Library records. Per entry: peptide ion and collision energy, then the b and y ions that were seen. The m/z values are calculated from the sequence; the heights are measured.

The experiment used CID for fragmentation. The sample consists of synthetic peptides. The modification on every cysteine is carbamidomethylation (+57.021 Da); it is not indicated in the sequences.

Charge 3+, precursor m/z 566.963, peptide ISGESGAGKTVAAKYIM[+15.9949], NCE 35
201.12 68 b2
356.69 34 y6(2+)
387.19 68 b4
394.20 34 b9(2+)
406.22 34 y7(2+)
442.20 34 y3
444.72 51 b10(2+)
456.75 51 y8(2+)
474.22 85 b5
494.26 186 b11(2+)
520.79 152 y9(2+)
529.78 169 b12(2+)
531.24 102 b6
549.30 254 y10(2+)
584.82 51 y11(2+)
602.28 34 b7
613.33 119 y12(2+)
629.34 34 b14(2+)
641.33 152 y5
656.85 271 y13(2+)
659.30 34 b8
710.88 119 b15(2+)
712.37 542 y6
721.37 85 y14(2+)
749.88 999 y15(2+)
767.42 119 b16(2+)
787.39 51 b9
793.40 813 y16(2+)
811.44 68 y7
888.44 51 b10
912.49 34 y8
987.51 17 b11

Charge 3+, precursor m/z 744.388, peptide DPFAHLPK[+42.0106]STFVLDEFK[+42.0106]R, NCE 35
246.65 10 y3(2+)
341.17 20 b6(2+)
345.22 120 y2
360.16 20 b3
389.70 30 b7(2+)
425.23 70 y6(2+)
431.19 30 b4
474.76 140 y7(2+)
492.29 230 y3
518.27 60 b9(2+)
548.30 100 y8(2+)
568.25 10 b5
568.79 90 b10(2+)
598.82 60 y9(2+)
621.34 260 y4
642.32 390 b11(2+)
681.34 100 b6
691.86 909 b12(2+)
727.39 160 y11(2+)
736.36 779 y5
748.40 20 b13(2+)
775.91 50 y12(2+)
778.39 20 b7
805.91 210 b14(2+)
832.46 30 y13(2+)
849.45 589 y6
870.44 350 b15(2+)
900.99 70 y14(2+)
936.50 230 y15(2+)
943.97 250 b16(2+)
948.51 380 y7
1029.02 999 b17(2+)
1035.53 40 b9
1058.56 40 y17(2+)
1095.58 70 y8
1136.57 60 b10
1283.66 70 y10
1382.71 30 b12

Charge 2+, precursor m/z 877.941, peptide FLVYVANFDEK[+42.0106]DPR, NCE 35
261.16 40 b2
272.17 400 y2
360.23 90 b3
387.20 160 y3
523.29 180 b4
557.30 150 y4
567.26 10 y9(2+)
616.80 20 y10(2+)
622.36 240 b5
686.35 170 y5
693.40 250 b6
698.33 200 y11(2+)
747.86 170 y12(2+)
790.89 40 b13(2+)
801.37 589 y6
807.44 80 b7
948.44 360 y7
954.51 170 b8
1062.49 729 y8
1069.54 100 b9
1133.52 999 y9
1198.58 100 b10
1232.59 350 y10
1368.68 330 b11
1395.65 230 y11
1483.71 480 b12
1494.72 30 y12